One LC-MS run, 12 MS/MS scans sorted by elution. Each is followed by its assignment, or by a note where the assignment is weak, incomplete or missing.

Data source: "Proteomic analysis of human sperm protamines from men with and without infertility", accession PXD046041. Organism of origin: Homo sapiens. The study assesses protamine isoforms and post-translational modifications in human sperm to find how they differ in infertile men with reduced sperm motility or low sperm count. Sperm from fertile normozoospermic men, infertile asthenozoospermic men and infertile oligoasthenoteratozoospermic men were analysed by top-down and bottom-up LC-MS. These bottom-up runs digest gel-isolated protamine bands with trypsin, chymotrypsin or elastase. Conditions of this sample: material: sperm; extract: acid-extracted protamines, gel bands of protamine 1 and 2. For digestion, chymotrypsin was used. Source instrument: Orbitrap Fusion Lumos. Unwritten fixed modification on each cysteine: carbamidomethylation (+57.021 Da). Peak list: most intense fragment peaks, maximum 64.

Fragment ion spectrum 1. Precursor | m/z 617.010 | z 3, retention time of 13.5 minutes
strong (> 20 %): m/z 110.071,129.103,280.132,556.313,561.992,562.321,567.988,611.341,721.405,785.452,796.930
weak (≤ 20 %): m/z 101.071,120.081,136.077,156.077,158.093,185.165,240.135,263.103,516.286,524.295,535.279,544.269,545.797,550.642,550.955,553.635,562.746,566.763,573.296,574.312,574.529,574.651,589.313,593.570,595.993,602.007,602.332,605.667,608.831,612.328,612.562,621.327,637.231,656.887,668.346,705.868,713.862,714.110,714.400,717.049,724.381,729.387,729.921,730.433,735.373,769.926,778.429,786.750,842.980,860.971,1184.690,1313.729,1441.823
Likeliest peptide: KKEKARVITEEEKNF, 90%
Calculated mass: 1848.0105 Da
Peak identities:
y2 +NF: 280.132
y11++: 668.346
y13++ +EK: 796.930
y14++ +K: 860.971
y14+++: 574.312
b2++ +KK: 129.103
b11++: 656.887
b12 +E: 1441.823
b12++: 721.405
b13++ +K: 785.452
y2-NH3: 263.103
precursor-NH3+++: 611.341
Imm-F: 120.081
y14+++ isotope: 574.651

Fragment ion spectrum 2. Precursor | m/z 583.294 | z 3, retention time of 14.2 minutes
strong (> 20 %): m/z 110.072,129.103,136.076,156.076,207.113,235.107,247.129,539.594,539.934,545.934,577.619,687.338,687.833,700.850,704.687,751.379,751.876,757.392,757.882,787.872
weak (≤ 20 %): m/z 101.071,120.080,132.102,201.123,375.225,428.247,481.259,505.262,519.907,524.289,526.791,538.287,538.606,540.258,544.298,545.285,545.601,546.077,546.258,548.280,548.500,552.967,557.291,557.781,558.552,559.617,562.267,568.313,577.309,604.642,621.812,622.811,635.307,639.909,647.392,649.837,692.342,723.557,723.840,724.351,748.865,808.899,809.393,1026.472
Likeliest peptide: AYLKKNHEEEMKDL, 99%
Calculated mass: 1746.8611 Da
Peak identities:
y1 +L: 132.102
y2 +D: 247.129
y3 +K: 375.225
y5 +EM: 635.307
y11++: 700.850
y12++ +L: 757.392
y12+++: 505.262
y13+++ +Y: 559.617
b2 +AY: 235.107
b7++: 428.247
b9++ +EE: 557.291
b10++ +E: 621.812
b11++ +M: 687.338
b12++ +K: 751.379
b13++ +D: 808.899
y11-NH3++: 692.342
b9-H2O++: 548.280
a2: 207.113
precursor-NH3+++: 577.619
Imm-H: 110.072
Imm-Y: 136.076
b12++ isotope: 751.876

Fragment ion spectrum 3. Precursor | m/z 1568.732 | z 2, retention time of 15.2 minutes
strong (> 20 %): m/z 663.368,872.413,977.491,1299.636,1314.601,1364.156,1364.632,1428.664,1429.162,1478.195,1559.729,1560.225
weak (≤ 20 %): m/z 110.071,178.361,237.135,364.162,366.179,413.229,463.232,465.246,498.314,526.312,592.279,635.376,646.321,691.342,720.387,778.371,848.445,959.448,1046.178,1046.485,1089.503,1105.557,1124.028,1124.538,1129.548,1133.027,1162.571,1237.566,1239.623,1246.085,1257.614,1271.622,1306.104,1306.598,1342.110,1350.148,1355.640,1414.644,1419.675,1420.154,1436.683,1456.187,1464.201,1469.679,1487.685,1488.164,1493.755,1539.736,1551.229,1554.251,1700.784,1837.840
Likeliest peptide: RQQLHGQEQGHHGQEEQGLSPEHVEVY, 99%
Calculated mass: 3135.4507 Da
Peak identities:
y5: 646.321
y7 +PE: 872.413
y8 +S: 959.448
y10 +GL: 1129.548
y11 +Q: 1257.614
y15: 1700.784
y16 +H: 1837.840
y22++: 1237.566
y23++ +H: 1306.104
b3 +RQQ: 413.229
b4 +L: 526.312
b5 +H: 663.368
b6 +G: 720.387
b7 +Q: 848.445
b8 +E: 977.491
b9 +Q: 1105.557
b10 +G: 1162.571
b11 +H: 1299.636
b12 +H: 1436.683
b19++: 1089.503
b20++ +S: 1133.027
b22++ +PE: 1246.085
b23++ +H: 1314.601
b24++ +V: 1364.156
b25++ +E: 1428.664
b26++ +V: 1478.195
y11-H2O: 1239.623
b12-NH3: 1419.675
b20-H2O++: 1124.028
b20-NH3++: 1124.538
b24-NH3++: 1355.640
b25-NH3++: 1420.154
b26-NH3++: 1469.679
a4: 498.314
a5: 635.376
precursor-H2O++: 1559.729
precursor-NH3++: 1560.225
int(HV): 237.135
int(PEH): 364.162
int(EHV): 366.179
int(PEHV): 463.232
int(HVEV): 465.246
int(PEHVEV): 691.342
Imm-H: 110.071
y23++ isotope: 1306.598
b25++ isotope: 1429.162

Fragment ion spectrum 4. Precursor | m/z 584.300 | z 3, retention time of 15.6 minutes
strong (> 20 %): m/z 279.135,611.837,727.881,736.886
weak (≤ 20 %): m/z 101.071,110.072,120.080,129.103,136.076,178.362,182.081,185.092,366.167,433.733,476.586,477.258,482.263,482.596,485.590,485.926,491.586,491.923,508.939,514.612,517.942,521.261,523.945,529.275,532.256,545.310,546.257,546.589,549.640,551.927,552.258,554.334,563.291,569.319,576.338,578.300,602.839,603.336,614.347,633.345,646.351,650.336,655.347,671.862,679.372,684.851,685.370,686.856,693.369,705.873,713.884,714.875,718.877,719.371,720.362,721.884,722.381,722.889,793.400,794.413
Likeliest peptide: QRQRPAEIKDYSPY, 99%
Calculated mass: 1749.8798 Da
Peak identities:
y1 +Y: 182.081
y2 +P: 279.135
y3 +S: 366.167
b4: 569.319
b7++ +PAE: 433.733
b10++ +IKD: 611.837
b11++ +Y: 693.369
b12++ +S: 736.886
b9-H2O++: 545.310
b10-H2O++: 602.839
b11-NH3++: 684.851
b12-H2O++: 727.881
a1: 101.071
precursor-H2O+++: 578.300
int(SP): 185.092
Imm-Y: 136.076
b10-H2O++ isotope: 603.336

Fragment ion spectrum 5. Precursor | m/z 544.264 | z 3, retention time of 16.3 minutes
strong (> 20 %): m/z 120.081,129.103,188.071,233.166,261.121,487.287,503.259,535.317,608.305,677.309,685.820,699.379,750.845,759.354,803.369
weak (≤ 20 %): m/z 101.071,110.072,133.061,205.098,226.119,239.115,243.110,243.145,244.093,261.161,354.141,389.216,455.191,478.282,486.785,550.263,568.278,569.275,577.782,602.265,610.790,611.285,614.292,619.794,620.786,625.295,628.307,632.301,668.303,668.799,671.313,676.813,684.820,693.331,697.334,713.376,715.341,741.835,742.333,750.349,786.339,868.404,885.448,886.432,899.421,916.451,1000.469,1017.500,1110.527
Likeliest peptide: LFDTHTLGNENKQN, 99%
Calculated mass: 1629.7747 Da
Peak identities:
y1 +N: 133.061
y2 +Q: 261.121
y3 +K: 389.216
y4 +N: 503.259
y5 +E: 632.301
y7 +GN: 803.369
y8 +L: 916.451
y9 +T: 1017.500
y10++ +H: 577.782
y11++ +T: 628.307
y12++ +D: 685.820
y13++ +F: 759.354
b2 +LF: 261.161
b5 +DTH: 614.292
b6 +T: 715.341
b8 +LG: 885.448
y2-H2O: 243.110
y2-NH3: 244.093
y7-NH3: 786.339
y8-NH3: 899.421
y9-NH3: 1000.469
y10-NH3++: 569.275
y11-NH3++: 619.794
y12-H2O++: 676.813
y12-NH3++: 677.309
y13-H2O++: 750.349
y13-NH3++: 750.845
b6-H2O: 697.334
b10-H2O: 1110.527
a2: 233.166
int(TH): 239.115
int(NK): 243.145
int(DTH): 354.141
int(DTHT): 455.191
Imm-Q: 101.071
Imm-H: 110.072
Imm-F: 120.081

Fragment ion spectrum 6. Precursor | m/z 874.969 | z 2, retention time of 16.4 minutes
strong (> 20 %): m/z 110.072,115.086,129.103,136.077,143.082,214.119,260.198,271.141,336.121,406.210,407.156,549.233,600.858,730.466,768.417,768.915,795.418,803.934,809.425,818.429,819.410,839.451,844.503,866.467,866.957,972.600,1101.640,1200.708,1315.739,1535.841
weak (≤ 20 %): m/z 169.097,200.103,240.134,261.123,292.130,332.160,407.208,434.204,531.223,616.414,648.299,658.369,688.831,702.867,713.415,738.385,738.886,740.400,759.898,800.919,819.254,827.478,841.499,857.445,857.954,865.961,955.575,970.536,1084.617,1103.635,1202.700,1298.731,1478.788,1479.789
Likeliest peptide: AAAGYDVEKNNSRIKL, 99%
Calculated mass: 1747.9217 Da
Peak identities:
y2 +KL: 260.198
y5 +SRI: 616.414
y6 +N: 730.466
y7 +N: 844.503
y8 +K: 972.600
y9 +E: 1101.640
y10 +V: 1200.708
y10++: 600.858
y11 +D: 1315.739
y11++: 658.369
y12 +Y: 1478.788
y13++ +G: 768.417
y14++ +A: 803.934
y15++ +A: 839.451
b2 +AA: 143.082
b3 +A: 214.119
b4 +G: 271.141
b5 +Y: 434.204
b6 +D: 549.233
b7 +V: 648.299
b13++: 688.831
b15++ +IK: 809.425
y7-NH3: 827.478
y8-NH3: 955.575
y9-NH3: 1084.617
y13-NH3++: 759.898
y14-NH3++: 795.418
b6-H2O: 531.223
b15-NH3++: 800.919
a2: 115.086
a5: 406.210
precursor-H2O++: 865.961
precursor-NH3++: 866.467
int(AAG): 200.103
int(AGY): 292.130
int(GYD): 336.121
int(AGYD): 407.156
Imm-Y: 136.077
y13++ isotope: 768.915
y12 isotope: 1479.789

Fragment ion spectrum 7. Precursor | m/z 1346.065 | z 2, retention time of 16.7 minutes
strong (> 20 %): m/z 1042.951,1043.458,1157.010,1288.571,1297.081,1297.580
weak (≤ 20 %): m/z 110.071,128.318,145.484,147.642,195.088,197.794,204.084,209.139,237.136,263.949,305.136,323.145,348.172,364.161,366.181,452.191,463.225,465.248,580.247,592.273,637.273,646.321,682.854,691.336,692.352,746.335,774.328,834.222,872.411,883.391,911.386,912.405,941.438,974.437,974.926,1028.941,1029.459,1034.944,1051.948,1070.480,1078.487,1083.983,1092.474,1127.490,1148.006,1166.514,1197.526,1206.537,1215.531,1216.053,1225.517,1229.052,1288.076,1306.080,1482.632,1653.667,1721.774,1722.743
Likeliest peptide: HGQEQGHHGQEEQGLS(+79.97)PEHVEVY, 99%
Calculated mass: 2690.1147 Da
Peak identities:
y5: 646.321
y7 +PE: 872.411
b2 +HG: 195.088
b3 +Q: 323.145
b4 +E: 452.191
b5 +Q: 580.247
b6 +G: 637.273
b7 +H: 774.328
b8 +H: 911.386
b11 +GQE: 1225.517
b13 +EQ: 1482.632
y8-H3PO4: 941.438
b3-H2O: 305.136
b18-H3PO4++: 974.437
b19-H3PO4++: 1042.951
b20-H3PO4++: 1092.474
b21-H3PO4++: 1157.010
b22-H3PO4++: 1206.537
a7: 746.335
a8: 883.391
precursor-H3PO4++: 1297.081
int(PEH): 364.161
int(EHV): 366.181
int(HVEV): 465.248
int(PEHVE): 592.273
Imm-H: 110.071
b19-H3PO4++ isotope: 1043.458
precursor-H3PO4++ isotope: 1297.580

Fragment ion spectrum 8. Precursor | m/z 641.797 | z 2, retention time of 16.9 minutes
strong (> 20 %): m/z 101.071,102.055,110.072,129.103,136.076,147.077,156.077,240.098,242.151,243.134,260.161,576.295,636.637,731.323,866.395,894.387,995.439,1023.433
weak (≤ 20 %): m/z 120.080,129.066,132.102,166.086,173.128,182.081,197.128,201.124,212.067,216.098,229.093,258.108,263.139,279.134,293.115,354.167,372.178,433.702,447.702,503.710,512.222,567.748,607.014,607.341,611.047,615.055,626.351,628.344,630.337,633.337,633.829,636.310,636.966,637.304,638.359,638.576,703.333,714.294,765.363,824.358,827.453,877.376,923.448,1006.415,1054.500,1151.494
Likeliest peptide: NNMRSQYEQL, 95%
Calculated mass: 1281.5772 Da
Peak identities:
y1 +L: 132.102
y2 +Q: 260.161
y7: 923.448
y8 +M: 1054.500
b2 +NN: 229.093
b6: 731.323
b7 +Y: 894.387
b7++: 447.702
b8 +E: 1023.433
b8++: 512.222
b9 +Q: 1151.494
y2-H2O: 242.151
y2-NH3: 243.134
y3-NH3: 372.178
b2-NH3: 212.067
b6-NH3: 714.294
b7-NH3: 877.376
b8-NH3: 1006.415
b8-NH3++: 503.710
a6: 703.333
a7: 866.395
a8: 995.439
Imm-Q: 101.071
Imm-E: 102.055
Imm-Y: 136.076

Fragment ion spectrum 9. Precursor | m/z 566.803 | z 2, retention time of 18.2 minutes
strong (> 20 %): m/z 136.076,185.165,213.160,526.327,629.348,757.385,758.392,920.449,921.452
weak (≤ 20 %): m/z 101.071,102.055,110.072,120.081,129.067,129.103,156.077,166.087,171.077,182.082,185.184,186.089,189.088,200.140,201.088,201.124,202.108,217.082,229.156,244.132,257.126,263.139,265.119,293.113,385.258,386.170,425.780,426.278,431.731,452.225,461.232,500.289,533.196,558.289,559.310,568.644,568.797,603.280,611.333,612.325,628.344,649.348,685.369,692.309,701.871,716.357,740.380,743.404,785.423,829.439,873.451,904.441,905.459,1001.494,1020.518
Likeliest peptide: LVYEQDRPL, 99%
Calculated mass: 1131.5924 Da
Peak identities:
y2 +PL: 229.156
y3 +R: 385.258
y4 +D: 500.289
y5 +Q: 628.344
y6 +E: 757.385
y7 +Y: 920.449
b2 +LV: 213.160
b8: 1001.494
a2: 185.165
precursor-NH3++: 558.289
Imm-Q: 101.071
Imm-E: 102.055
Imm-Y: 136.076

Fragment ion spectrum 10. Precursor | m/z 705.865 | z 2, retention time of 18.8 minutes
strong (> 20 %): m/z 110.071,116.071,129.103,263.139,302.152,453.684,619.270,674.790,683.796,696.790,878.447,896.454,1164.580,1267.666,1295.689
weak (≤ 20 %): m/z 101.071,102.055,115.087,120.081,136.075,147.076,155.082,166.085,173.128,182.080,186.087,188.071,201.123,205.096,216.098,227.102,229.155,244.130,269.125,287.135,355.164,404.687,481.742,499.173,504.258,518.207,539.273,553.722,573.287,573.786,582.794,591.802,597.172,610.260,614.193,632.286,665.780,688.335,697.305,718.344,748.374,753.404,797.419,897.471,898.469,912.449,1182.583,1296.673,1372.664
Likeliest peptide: none found

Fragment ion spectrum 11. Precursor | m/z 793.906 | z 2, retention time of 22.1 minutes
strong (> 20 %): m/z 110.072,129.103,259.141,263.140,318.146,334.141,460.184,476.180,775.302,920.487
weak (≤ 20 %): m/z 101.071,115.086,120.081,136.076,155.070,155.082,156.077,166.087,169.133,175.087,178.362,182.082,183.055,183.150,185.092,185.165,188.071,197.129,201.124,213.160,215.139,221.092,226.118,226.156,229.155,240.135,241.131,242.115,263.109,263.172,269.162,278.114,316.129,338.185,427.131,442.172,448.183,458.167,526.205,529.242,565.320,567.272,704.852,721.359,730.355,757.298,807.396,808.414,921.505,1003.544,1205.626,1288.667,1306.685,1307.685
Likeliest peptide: SIHPDTGVITTTTPF, 90%
Calculated mass: 1585.7988 Da
Peak identities:
y1 +F: 166.087
y2 +P: 263.140
b2 +SI: 201.124
b3 +H: 338.185
b8: 807.396
b9 +I: 920.487
b12-H2O: 1205.626
Imm-H: 110.072
Imm-F: 120.081

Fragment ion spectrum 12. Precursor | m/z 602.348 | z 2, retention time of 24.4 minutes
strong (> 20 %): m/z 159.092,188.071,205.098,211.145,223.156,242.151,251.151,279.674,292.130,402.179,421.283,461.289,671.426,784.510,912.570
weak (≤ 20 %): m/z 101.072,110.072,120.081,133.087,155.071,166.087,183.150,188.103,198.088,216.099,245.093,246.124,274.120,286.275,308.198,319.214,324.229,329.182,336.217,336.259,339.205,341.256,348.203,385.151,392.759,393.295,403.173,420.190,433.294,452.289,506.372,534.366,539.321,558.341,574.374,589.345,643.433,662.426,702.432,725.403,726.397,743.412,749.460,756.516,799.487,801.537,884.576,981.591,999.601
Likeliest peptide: HLPLPLLQSW, 99%
Calculated mass: 1202.6812 Da
Peak identities:
y1 +W: 205.098
y2 +S: 292.130
y3 +Q: 420.190
y6 +PLL: 743.412
b2 +HL: 251.151
b3 +P: 348.203
b4 +L: 461.289
b5 +P: 558.341
b5++: 279.674
b6 +L: 671.426
b6++: 336.217
b7 +L: 784.510
b7++: 392.759
b8 +Q: 912.570
b9 +S: 999.601
y2-H2O: 274.120
y3-H2O: 402.179
y6-H2O: 725.403
b9-H2O: 981.591
a2: 223.156
a4: 433.294
a6: 643.433
a7: 756.516
a8: 884.576
int(LP-CO): 183.150
int(QS-CO): 188.103
int(QS-H2O): 198.088
int(LP): 211.145
int(QS): 216.099
int(LQ): 242.151
int(PLP): 308.198
int(LPL): 324.229
int(LQS): 329.182
int(LPLP): 421.283
int(PLLQ): 452.289
int(PLPLL): 534.366
int(PLLQS): 539.321
int(PLPLLQ): 662.426
Imm-Q: 101.072
Imm-H: 110.072
Imm-W: 159.092